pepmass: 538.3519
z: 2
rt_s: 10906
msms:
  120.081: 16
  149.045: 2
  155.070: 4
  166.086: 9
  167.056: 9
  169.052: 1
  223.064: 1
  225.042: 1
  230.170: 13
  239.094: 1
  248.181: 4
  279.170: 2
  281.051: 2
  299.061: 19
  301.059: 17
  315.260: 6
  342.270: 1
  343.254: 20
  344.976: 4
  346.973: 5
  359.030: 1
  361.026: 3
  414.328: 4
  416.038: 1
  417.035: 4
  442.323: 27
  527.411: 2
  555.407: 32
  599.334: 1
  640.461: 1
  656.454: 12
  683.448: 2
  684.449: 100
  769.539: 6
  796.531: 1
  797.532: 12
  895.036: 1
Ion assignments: b4 684.449, b3 555.407, b2 442.323, b1 343.254, immonium F 120.081, intact tag 230.170, b5 797.532, a4 656.454, y1 166.086, a1 315.260, a5 769.539, a2 414.328, y2 279.170, a3 527.411
Likeliest peptide: [TMT6plex]-LVLEILF
Conf.: low
Competing matches: [TMT6plex]-LVLELIF (low)
Observed mass: 1074.689 Da

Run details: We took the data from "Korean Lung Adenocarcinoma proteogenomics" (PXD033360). Taxonomy: Homo sapiens. Peptides were produced with trypsin as the protease. Acquisition: HCD on Q Exactive.